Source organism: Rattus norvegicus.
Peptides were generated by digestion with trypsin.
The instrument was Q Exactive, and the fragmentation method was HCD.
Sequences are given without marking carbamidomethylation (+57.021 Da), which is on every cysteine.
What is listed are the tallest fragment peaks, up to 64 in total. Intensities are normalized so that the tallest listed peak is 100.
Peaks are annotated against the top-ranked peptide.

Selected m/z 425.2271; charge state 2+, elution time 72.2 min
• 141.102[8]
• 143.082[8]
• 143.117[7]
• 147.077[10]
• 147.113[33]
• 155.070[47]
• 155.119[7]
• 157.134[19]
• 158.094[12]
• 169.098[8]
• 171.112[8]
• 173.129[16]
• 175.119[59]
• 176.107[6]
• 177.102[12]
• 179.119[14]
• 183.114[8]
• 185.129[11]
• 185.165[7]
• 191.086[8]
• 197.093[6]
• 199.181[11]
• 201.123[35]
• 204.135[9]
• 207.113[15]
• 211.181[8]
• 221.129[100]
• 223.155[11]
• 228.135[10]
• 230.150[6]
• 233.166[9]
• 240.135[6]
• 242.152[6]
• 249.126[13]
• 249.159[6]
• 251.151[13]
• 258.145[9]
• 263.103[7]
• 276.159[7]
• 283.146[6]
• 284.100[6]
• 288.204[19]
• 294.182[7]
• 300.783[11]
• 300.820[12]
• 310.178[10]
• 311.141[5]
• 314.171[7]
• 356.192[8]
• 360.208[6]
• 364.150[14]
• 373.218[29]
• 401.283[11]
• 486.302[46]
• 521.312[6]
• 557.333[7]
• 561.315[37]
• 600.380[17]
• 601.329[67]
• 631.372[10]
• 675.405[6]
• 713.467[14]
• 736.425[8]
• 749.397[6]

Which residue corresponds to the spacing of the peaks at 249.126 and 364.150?
The distance between the peaks is 115.024, which fits the residue mass of aspartate (D), 115.027.

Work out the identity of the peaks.
175.119: y1 +R
373.218: y3 +PT
486.302: y4 +L
601.329: y5 +D
249.126: b2 +TF
364.150: b3 +D
158.094: y1-NH3
356.192: y3-NH3
221.129: a2

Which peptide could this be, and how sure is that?
TFDLPTR [85%]

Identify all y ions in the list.
y1, y3, y4 and y5.

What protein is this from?
Intercellular adhesion molecule 1 (Icam1, Q00238), residues 211 to 217.